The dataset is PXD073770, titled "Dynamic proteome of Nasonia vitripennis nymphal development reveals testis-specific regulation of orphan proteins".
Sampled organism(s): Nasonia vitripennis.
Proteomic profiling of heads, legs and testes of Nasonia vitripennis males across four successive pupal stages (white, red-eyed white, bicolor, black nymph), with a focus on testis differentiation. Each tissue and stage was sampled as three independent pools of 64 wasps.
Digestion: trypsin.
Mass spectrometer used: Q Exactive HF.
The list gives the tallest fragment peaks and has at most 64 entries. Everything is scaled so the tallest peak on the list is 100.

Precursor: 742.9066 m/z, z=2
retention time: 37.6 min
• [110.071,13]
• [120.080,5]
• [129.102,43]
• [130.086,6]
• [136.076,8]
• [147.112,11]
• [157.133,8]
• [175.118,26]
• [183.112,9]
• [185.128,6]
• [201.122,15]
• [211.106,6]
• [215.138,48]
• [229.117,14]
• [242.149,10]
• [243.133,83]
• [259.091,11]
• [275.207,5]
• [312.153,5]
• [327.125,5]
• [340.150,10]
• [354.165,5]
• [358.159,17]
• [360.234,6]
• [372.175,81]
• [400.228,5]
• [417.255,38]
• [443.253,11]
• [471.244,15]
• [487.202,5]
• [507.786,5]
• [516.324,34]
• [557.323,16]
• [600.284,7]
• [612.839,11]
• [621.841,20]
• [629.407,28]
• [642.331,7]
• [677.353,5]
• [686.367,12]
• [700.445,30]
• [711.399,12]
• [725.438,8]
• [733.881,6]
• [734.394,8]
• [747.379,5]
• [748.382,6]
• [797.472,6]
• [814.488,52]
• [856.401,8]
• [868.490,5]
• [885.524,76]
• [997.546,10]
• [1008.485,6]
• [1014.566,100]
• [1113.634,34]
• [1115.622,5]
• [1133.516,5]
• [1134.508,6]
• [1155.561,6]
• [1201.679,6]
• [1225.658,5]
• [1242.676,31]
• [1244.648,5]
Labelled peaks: 1014.566 = y_10, 243.133 = b_2, 372.175 = b_3, 885.524 = y_9, 814.488 = y_8, 215.138 = a_2, 417.255 = y_4, 1113.634 = y_11, 516.324 = y_5, 1242.676 = y_12, 700.445 = y_7, 629.407 = y_6, 175.118 = y_1, 621.841 = y_12^2+, 358.159 = internal-EEV, 557.323 = y_11^2+, 471.244 = b_4, 201.122 = internal-EV-CO, 229.117 = internal-EV, 686.367 = y_13^2+, 259.091 = internal-EE, 612.839 = y_12-H2O^2+, 340.150 = internal-EEV-H2O, 997.546 = y_10-NH3, 734.394 = precursor-NH3^2+, 157.133 = internal-AI-CO, 856.401 = b_8, 600.284 = b_5, 360.234 = y_3, 185.128 = internal-AI, 211.106 = internal-EV-H2O, 400.228 = y_4-NH3, 507.786 = y_10^2+, 1225.658 = y_12-NH3, 677.353 = y_13-H2O^2+, 487.202 = internal-EEVE, 354.165 = b_3-H2O, 868.490 = y_9-NH3
Best hit: LEEVEANAIVGGKR - firm
Share of listed intensity explained: 80% | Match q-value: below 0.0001 | Protein: Paramyosin (100114679, A0A7M7H8N9) | Species: Nasonia vitripennis | Measured neutral mass: 1483.799 Da | Stretches of unproven order: G12-K13